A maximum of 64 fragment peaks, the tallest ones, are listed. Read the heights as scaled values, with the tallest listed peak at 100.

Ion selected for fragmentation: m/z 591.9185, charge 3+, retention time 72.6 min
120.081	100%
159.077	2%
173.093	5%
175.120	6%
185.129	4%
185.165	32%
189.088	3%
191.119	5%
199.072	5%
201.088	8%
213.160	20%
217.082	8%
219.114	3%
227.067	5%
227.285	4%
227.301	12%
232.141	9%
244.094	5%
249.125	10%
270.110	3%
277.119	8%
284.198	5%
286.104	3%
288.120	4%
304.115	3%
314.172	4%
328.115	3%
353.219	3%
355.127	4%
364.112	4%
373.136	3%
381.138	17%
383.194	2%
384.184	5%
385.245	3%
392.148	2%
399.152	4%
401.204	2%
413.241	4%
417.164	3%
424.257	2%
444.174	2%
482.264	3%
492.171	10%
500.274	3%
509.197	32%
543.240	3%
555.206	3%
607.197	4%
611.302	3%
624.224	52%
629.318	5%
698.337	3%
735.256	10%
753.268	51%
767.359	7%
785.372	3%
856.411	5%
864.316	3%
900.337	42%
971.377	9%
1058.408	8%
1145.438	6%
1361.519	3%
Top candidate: VLAESESSAFEDQC(+45.99)GR, confident
PTMs: methylthio (MMTS) blocking on C14 | Theoretical neutral mass: 1772.7345 Da | Precursor mass error: -0.5 ppm | Share of listed intensity explained: 90% | Bonds covered: 14 of 15 | Stretches of unproven order: V1-L2
Annotation: y1 175.120 | y2 232.141 | y3 381.138 | y4 509.197 | y5 624.224 | y6 753.268 | y7 900.337 | y8 971.377 | y9 1058.408 | y10 1145.438 | y12 1361.519 | b2 213.160 | b3 284.198 | b4 413.241 | b5 500.274 | b6 629.318 | y3-NH3 364.112 | y4-NH3 492.171 | y5-NH3 607.197 | y6-H2O 735.256 | b5-H2O 482.264 | b6-H2O 611.302 | b7-H2O 698.337 | b8-H2O 785.372 | b9-H2O 856.411 | a2 185.165 | a4 385.245 | int(SA) 159.077 | int(AE-CO) 173.093 | int(LA) 185.129 | int(ES-CO) 189.088 | int(AF-CO) 191.119 | int(ES-H2O) 199.072 | int(AE) 201.088 | int(ES) 217.082 | int(AF) 219.114 | int(DQ) 244.094 | int(FE-CO) 249.125 | int(AES-H2O) 270.110 | int(FE) 277.119 | int(SES-H2O) 286.104 | int(AES) 288.120 | int(SES) 304.115 | int(LAE) 314.172 | int(EDQ-H2O) 355.127 | int(EDQ) 373.136 | int(FED) 392.148 | int(LAES) 401.204 | int(AESE) 417.164 | immonium F 120.081

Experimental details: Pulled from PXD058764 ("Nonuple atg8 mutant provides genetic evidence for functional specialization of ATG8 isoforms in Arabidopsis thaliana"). Organism: Arabidopsis thaliana. Sample conditions: strain: Col-0; material: seedlings, 7-day-old; extract: streptavidin pull-down of biotinylated proteins, on-bead trypsin digest. The protease used was trypsin. Instrument: Orbitrap Exploris 480, HCD.